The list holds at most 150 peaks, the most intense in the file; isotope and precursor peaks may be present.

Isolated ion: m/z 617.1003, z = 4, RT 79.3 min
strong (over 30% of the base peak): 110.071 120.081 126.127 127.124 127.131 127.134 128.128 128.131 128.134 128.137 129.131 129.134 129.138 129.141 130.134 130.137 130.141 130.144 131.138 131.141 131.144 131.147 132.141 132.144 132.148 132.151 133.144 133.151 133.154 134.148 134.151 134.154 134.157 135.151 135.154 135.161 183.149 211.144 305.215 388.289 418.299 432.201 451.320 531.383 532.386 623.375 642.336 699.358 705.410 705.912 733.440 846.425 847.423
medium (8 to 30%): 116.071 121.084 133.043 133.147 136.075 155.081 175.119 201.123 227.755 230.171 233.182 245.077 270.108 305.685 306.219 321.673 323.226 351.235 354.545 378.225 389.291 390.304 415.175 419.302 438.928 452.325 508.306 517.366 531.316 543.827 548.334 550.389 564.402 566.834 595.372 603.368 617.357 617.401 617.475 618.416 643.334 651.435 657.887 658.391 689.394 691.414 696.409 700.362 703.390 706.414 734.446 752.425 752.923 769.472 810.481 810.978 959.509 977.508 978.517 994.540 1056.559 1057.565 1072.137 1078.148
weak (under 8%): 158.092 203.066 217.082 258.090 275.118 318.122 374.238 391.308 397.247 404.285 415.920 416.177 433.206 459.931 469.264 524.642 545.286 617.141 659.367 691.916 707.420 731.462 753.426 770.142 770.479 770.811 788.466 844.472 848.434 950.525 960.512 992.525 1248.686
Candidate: (tmtpro)-ILSDEDK(tmtpro)PLFGPLPC(cam)R
Probability: 99%
Molecular formula: C99[13C]14H183N23[15N]4O31S; Theoretical neutral mass: 2464.3645 Da; Intensity explained: 73%; Cleavages seen: 12 of 15; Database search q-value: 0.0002; Protein: E3 ubiquitin-protein ligase UBR2 (UBR2, Q8IWV8); Protein positions: 1346-1361; Precursor neutral mass: 2464.372 Da; Order not fixed by the main ion series: S3-D4, E5-D6, P14-C15
Ions assigned: 120.081 -> imm F, 121.084 -> imm F M+1, 126.127 -> tag reporter, 127.124 -> tag reporter, 127.131 -> tag reporter, 127.134 -> tag reporter, 128.128 -> tag reporter, 128.131 -> tag reporter, 128.134 -> tag reporter, 128.137 -> tag reporter, 129.131 -> tag reporter, 129.134 -> tag reporter, 129.138 -> tag reporter, 129.141 -> tag reporter, 130.134 -> tag reporter, 130.137 -> tag reporter, 130.141 -> tag reporter, 130.144 -> tag reporter, 131.138 -> tag reporter, 131.141 -> tag reporter, 131.144 -> tag reporter, 131.147 -> tag reporter, 132.141 -> tag reporter, 132.144 -> tag reporter, 132.148 -> tag reporter, 132.151 -> tag reporter, 133.043 -> imm C(cam), 133.144 -> tag reporter, 133.147 -> tag reporter, 133.151 -> tag reporter, 133.154 -> tag reporter, 134.148 -> tag reporter, 134.151 -> tag reporter, 134.154 -> tag reporter, 134.157 -> tag reporter, 135.151 -> tag reporter, 135.154 -> tag reporter, 135.161 -> tag reporter, 155.081 -> internal GP, 158.092 -> y(1)-NH3, 175.119 -> y(1), 183.149 -> internal PL-CO, 201.123 -> internal LS, 203.066 -> internal SD, 211.144 -> internal PL, 217.082 -> internal DE-CO, 245.077 -> internal DE, 258.090 -> internal PC(cam), 305.215 -> whole tag, 306.219 -> whole tag M+1, 318.122 -> y(2)-NH3, 321.673 -> y(5)++, 390.304 -> a(1), 391.308 -> a(1) M+1, 415.175 -> y(3)-NH3, 416.177 -> y(3)-NH3 M+1, 418.299 -> b(1), 419.302 -> b(1) M+1, 432.201 -> y(3), 433.206 -> y(3) M+1, 531.383 -> b(2), 545.286 -> y(4), 548.334 -> internal DK(tmtpro), 642.336 -> y(5), 696.409 -> b(7)-H2O++, 699.358 -> y(6), 700.362 -> y(6) M+1, 705.410 -> b(7)++, 705.912 -> b(7)++ M+1, 706.414 -> b(7)++ M+2, 733.440 -> b(4), 734.446 -> b(4) M+1, 810.481 -> b(9)++, 810.978 -> b(9)++ M+1, 844.472 -> b(5)-H2O, 846.425 -> y(7), 847.423 -> y(7) M+1, 848.434 -> y(7) M+2, 959.509 -> y(8), 960.512 -> y(8) M+1, 977.508 -> b(6), 978.517 -> b(6) M+1, 1056.559 -> y(9), 1057.565 -> y(9) M+1

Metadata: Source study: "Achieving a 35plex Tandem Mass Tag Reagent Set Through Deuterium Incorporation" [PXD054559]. The sample originates from Homo sapiens. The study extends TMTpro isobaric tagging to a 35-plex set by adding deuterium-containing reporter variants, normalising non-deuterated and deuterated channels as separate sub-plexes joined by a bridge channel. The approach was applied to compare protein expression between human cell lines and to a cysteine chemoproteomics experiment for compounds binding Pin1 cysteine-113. The sample: material: cells. The peptides result from digestion with trypsin. Fragmentation | HCD.